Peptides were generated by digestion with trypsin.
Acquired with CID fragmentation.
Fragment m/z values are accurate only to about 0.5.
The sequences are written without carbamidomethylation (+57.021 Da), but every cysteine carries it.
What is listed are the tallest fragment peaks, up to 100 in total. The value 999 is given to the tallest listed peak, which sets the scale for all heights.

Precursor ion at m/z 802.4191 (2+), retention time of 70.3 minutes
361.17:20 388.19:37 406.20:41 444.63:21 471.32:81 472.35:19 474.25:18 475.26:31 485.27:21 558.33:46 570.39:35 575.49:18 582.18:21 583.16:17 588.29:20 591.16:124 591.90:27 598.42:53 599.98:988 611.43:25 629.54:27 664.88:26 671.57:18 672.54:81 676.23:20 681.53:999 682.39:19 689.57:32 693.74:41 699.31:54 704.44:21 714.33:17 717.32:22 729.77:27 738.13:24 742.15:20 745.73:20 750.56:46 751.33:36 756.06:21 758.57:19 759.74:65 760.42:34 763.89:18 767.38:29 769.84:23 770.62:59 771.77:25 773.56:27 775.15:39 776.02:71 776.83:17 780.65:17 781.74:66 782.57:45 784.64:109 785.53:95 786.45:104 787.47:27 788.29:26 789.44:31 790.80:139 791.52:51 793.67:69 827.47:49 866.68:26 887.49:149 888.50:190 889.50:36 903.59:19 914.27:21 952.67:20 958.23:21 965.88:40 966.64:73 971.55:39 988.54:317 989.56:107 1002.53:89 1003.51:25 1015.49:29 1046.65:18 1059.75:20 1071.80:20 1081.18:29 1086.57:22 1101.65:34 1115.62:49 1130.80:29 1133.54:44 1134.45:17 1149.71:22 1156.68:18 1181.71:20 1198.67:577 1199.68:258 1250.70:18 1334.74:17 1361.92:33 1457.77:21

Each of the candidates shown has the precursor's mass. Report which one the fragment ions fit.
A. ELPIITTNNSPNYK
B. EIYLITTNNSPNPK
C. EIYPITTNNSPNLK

C
The b and y ion matches total 4 for A, 9 for B and 18 for C.

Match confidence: 99%
Interpreted peaks: 471.32 y4 | 558.33 y5 | 786.45 y7 | 887.49 y8 | 988.54 y9 | 1101.65 y10 | 1198.67 y11 | 599.98 y11++ | 681.53 y12++ | 406.20 b3 | 717.32 b6 | 1133.54 b10 | 971.55 y9-NH3 | 388.19 b3-H2O | 485.27 b4-H2O | 598.42 b5-H2O | 699.31 b6-H2O | 1115.62 b10-H2O | 475.26 a4 | 588.29 a5 | 672.54 y6 or y12-H2O++ | 472.35 y4 M+1 | 787.47 y7 M+1 | 989.56 y9 M+1 | 1134.45 b10 M+1 | 1199.68 y11 M+1